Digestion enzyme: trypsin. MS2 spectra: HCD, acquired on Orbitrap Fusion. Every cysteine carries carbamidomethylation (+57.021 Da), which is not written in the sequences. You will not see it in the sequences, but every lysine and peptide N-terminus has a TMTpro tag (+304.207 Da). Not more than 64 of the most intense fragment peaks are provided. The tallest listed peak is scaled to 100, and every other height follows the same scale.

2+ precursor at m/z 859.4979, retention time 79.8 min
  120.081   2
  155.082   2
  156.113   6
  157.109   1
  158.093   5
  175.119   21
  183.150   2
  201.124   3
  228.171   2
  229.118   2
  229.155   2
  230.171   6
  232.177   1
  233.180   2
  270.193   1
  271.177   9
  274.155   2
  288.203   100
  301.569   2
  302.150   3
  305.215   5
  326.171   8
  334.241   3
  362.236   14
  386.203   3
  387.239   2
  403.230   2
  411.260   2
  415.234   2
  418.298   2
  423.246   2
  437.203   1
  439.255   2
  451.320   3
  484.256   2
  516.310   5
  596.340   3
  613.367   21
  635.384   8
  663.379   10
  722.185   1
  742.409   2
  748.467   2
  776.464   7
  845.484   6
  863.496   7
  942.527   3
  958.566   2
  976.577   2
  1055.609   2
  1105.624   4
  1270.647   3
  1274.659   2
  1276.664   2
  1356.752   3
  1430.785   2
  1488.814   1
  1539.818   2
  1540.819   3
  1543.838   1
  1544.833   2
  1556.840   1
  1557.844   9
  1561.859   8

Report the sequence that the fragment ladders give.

The neutral mass of the precursor (m/z 859.4979, 2+) is 1716.981 Da.

The y series goes from the C-terminus, and its starting value is water plus a proton (19.018):
y1 175.119: +156.101 = R
y2 288.203: +113.084 = L/I
y3 403.230: +115.027 = D
y5 613.367: +210.137 = a gap consistent with L/I + P
y6 742.409: +129.042 = E
y8 942.527: +200.118 = a gap consistent with L/I + S, or T + V
y9 1055.609: +113.082 = L/I
y? 1356.752: +301.143 = a gap, not read here
Between the last y ion and the whole peptide (MH+): 361.24 = G with the terminal +304.21

b ladder, starting at 1.007 for a proton, read from the N-terminus:
b1 362.236: +361.229 = G with the terminal +304.21
b3 516.310: +154.074 = a gap consistent with G + P
b4 663.379: +147.069 = F
b5 776.464: +113.085 = L/I
b6 863.496: +87.032 = S
b7 976.577: +113.081 = L/I
b8 1105.624: +129.047 = E
b? 1430.785: +325.161 = a gap, not read here
Going from the last b ion to the whole peptide (MH+ minus water): 269.19 = a gap consistent with L/I + R

From these steps alone: G<gap 154.074>FLSLE<gap 210.137>DLR. L = Leu or Ile.

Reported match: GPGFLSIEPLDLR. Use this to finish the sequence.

154.074 Da is PG, whose residues add up to 154.074.
210.137 Da is PL, whose residues add up to 210.137.
The peptide's calculated mass is 1716.974 Da.

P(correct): 99%
Ion assignments: y2 at 288.20, y1 at 175.12, y5 at 613.37, b1 at 362.24, b4 at 663.38, y2-NH3 at 271.18, internal-PLD at 326.17, a4 at 635.38, b5 at 776.46, b6 at 863.50, b6-H2O at 845.48, whole tag at 305.22, b3 at 516.31, y1-NH3 at 158.09, b8 at 1105.62, y8 at 942.53, y12 at 1356.75, y5-NH3 at 596.34, internal-LS at 201.12, y3-NH3 at 386.20, internal-PGF at 302.15, a1 at 334.24, y9 at 1055.61, b7-H2O at 958.57, imm(F) at 120.08, y3 at 403.23, b7 at 976.58, a5 at 748.47, internal-PLDL at 439.26, internal-LD at 229.12, internal-PGFL at 415.23, b11 at 1430.79, y6 at 742.41, internal-PG at 155.08, y1-H2O at 157.11, y2-H2O at 270.19